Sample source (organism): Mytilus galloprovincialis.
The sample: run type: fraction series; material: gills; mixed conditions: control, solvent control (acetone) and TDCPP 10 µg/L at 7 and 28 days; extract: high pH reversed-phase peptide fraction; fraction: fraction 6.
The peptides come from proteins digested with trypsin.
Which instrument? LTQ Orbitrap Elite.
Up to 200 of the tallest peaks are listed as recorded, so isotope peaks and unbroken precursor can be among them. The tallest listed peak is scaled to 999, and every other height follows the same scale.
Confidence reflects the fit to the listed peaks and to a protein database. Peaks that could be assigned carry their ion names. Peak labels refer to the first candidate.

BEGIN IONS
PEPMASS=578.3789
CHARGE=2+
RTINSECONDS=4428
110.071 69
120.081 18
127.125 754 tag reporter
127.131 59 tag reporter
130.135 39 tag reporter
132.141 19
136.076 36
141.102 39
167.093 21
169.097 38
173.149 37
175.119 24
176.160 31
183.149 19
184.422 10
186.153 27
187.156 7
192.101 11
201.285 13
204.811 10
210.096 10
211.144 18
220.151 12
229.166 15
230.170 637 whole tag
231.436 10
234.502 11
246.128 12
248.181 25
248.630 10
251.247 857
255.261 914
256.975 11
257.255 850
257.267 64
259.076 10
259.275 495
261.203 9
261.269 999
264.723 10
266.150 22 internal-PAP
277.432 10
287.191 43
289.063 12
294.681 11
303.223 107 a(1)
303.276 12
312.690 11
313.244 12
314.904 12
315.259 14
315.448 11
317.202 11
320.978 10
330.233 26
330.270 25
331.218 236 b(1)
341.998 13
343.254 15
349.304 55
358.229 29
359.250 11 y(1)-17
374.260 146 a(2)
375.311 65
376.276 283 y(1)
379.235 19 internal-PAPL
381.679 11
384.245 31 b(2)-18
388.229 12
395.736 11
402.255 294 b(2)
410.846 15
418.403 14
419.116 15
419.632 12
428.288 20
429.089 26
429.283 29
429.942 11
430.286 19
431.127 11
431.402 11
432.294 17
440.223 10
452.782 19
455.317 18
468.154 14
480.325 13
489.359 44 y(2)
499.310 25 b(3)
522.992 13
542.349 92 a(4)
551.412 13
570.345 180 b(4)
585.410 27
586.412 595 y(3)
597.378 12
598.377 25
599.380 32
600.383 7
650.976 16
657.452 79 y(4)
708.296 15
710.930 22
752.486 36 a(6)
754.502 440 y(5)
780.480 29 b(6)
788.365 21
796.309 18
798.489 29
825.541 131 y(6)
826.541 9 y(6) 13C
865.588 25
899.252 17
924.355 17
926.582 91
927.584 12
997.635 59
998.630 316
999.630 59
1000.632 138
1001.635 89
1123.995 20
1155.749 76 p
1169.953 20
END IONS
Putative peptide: [TMT6plex]-TAPAPLK[TMT6plex] (very high)
Formula: C48[13C]8H96N10[15N]2O13 | Precursor error: +0.3 ppm | Explained intensity: 40% | Bonds covered: 6 of 6 | Protein: Uncharacterized protein (MGAL_10B003274, A0A8B6EZW5) | Position in protein: 281-287 | Protein's organism: Mytilus galloprovincialis | Observed mass: 1154.743 Da